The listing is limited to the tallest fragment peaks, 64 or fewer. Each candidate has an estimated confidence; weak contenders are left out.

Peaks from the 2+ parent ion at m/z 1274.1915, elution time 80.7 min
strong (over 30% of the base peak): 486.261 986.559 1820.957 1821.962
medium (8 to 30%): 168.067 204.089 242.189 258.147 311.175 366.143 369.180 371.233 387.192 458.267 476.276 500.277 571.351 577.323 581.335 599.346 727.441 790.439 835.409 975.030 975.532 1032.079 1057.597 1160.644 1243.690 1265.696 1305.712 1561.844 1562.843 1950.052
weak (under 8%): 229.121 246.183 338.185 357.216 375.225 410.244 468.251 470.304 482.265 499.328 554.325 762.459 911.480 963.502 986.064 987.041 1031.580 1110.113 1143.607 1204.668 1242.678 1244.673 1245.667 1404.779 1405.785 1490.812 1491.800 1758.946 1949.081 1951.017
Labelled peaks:
b2: 229.12
int(LK): 242.19
y2: 246.18
int(TGV): 258.15
int(PVN): 311.18
y3-H2O: 357.22
b4-H2O: 369.18
int(TGVL): 371.23
y3: 375.23
b4: 387.19
int(PVNV): 410.24
y4-H2O: 458.27
b5-H2O: 468.25
y4: 476.28
b5: 486.26
a6: 571.35
y5: 577.32
b6-H2O: 581.34
b6: 599.35
b7: 727.44
y7: 790.44
y18++: 975.03
y18++ M+1: 975.53
y9: 986.56
y19++: 1031.58
y19++ M+1: 1032.08
y10: 1057.60
b11: 1143.61
y11: 1204.67
b12: 1242.68
b12 M+1: 1243.69
prec-NH3++: 1265.70
y12: 1305.71
y13: 1404.78
y13 M+1: 1405.79
b14: 1490.81
b15: 1561.84
b15 M+1: 1562.84
y17: 1820.96
y17 M+1: 1821.96
y18: 1949.08
Putative IDs:
1. VETGVLKPGM(+31.99)VVTFAPVNVTTEVK - 85%
2. something unlisted - 15%
Modified residues: dioxidation on M10 | Formula: C114H191N27O36S | Monoisotopic mass: 2546.3666 Da | Error: +0.7 ppm | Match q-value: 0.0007 | Measured neutral mass: 2546.368 Da

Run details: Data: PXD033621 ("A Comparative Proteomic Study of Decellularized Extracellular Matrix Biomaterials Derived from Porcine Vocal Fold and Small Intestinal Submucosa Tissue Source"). Taxonomy: Sus scrofa. Experimental condition: material: small intestinal submucosa; treatment: decellularized (commercial). The proteins were cleaved with trypsin. Instrument: Orbitrap Fusion.